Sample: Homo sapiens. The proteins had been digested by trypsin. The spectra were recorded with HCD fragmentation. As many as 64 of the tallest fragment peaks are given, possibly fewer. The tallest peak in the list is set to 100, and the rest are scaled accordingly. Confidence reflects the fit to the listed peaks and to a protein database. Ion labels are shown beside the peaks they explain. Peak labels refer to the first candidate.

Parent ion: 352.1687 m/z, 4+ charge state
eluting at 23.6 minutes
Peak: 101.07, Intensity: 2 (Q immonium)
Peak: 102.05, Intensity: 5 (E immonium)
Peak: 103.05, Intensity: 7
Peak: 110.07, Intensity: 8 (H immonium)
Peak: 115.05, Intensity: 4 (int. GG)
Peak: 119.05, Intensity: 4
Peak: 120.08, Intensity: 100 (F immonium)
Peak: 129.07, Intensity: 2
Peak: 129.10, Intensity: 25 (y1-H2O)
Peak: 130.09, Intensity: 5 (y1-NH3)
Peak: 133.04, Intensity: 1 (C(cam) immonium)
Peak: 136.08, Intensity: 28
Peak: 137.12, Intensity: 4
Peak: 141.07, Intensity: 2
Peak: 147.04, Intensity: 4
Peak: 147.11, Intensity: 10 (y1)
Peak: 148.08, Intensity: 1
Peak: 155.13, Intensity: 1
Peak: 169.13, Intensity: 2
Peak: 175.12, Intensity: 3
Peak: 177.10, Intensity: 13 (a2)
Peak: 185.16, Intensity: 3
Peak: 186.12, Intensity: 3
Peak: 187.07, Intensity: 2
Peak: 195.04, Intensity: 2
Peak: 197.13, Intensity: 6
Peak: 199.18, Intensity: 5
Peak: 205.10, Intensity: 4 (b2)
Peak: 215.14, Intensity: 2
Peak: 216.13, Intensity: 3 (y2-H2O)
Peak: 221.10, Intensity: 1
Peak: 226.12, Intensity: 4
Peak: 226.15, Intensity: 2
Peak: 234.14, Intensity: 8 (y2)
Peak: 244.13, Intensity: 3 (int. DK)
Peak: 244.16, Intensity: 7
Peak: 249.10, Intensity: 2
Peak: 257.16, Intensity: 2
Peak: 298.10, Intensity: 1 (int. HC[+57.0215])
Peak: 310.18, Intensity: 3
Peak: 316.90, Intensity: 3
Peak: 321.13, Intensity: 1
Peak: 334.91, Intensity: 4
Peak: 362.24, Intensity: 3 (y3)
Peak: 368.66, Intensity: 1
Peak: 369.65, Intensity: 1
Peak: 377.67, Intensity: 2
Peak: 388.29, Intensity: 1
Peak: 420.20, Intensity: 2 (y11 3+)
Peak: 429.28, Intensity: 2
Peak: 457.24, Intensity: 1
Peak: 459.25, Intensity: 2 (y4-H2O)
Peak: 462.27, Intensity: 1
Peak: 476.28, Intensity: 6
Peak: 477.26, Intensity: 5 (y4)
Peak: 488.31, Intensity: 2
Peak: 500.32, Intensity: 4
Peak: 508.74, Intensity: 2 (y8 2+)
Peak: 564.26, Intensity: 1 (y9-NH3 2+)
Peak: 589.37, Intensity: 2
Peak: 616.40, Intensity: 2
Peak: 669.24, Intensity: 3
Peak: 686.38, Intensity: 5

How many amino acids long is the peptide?
Residue count: 12.

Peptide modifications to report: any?
Yes, carbamidomethylation on C6.

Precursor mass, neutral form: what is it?
1404.646 Da, i.e. (m/z − 1.00728) × 4.

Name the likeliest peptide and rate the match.
- FGGQHC[+57.0215]EIDKSK [almost certain]

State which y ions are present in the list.
y1, y2, y3, y4, y8 and y11.

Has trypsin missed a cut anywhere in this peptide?
The chain stayed uncut after K10, which makes 1.

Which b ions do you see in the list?
b2.

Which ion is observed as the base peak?
The peak at m/z 120.08 is the ion F immonium, which here means the immonium ion of phenylalanine.